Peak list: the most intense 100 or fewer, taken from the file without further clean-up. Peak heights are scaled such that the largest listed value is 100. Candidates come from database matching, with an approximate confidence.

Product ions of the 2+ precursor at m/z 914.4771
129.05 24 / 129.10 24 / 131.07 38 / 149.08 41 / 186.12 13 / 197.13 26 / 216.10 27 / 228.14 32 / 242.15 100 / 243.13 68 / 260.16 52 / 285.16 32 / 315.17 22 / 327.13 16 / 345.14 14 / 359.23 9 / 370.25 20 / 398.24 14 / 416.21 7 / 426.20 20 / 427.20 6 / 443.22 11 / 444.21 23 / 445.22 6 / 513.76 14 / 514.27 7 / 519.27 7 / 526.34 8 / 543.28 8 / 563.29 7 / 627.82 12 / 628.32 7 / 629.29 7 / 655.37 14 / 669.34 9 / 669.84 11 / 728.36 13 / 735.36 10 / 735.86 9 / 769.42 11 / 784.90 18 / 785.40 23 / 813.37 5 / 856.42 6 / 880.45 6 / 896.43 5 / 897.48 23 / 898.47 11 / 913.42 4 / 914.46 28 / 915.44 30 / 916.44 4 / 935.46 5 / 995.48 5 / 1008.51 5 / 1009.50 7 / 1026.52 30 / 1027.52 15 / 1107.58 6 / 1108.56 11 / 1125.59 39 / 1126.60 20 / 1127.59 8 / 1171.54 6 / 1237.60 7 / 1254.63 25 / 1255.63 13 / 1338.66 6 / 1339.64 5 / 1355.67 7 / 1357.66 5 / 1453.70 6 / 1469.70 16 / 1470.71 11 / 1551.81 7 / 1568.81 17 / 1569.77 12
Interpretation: IGNLKENQEVETNVQI - almost certain
Modified residues: none | Formula: C77H130N22O29 | Theoretical neutral mass: 1826.9374 Da | Precursor mass error: +1.2 ppm | Share of listed intensity explained: 69% | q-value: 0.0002 | From protein: Nucleoporin NUP116/NSP116, putative (PF3D7_1473700, Q8IKA0) | Position in protein: 1238-1253 | Neutral mass: 1826.940 Da | Order not shown by the fragments: I1-N3, Q15-I16
Explained peaks: 242.15: y2-H2O, 243.13: y2-NH3, 260.16: y2, 1125.59: b10, 228.14: int(NL), 285.16: b3, 1026.52: b9, 216.10: int(TN), 1254.63: b11, 444.21: int(VETN), 897.48: b8, 785.40: y7-NH3, 315.17: int(TNV), 370.25: a4, 1126.60: b10 13C, 784.90: b14++, 1568.81: b14, 327.13: int(ETN-H2O), 1469.70: b13, 1027.52: b9 13C, 398.24: b4, 345.14: int(ETN), 513.76: b9++, 655.37: b6, 1255.63: b11 13C, 627.82: b11++, 1108.56: b10-NH3, 669.84: b12-NH3++, 1470.71: b13 13C, 443.22: int(TNVQ), 769.42: b7, 735.36: b13++, 359.23: y3, 669.34: b12-H2O++, 735.86: b13++ 13C, 526.34: b5, 628.32: b11++ 13C, 1009.50: b9-NH3, 1237.60: b11-NH3, 514.27: b9++ 13C, 563.29: b10++, 1355.67: b12, 880.45: b8-NH3, 1107.58: b10-H2O, 1338.66: b12-NH3, 1008.51: b9-H2O

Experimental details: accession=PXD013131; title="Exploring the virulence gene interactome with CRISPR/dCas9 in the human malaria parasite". Origin (species): Plasmodium falciparum 3D7. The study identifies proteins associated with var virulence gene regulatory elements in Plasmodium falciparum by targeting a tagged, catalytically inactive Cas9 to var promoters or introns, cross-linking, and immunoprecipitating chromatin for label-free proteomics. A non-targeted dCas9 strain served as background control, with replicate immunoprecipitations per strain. Sample details: strain: 3D7. Digestion of the proteins employed trypsin. Spectra were acquired by HCD fragmentation; the instrument was Q Exactive HF-X.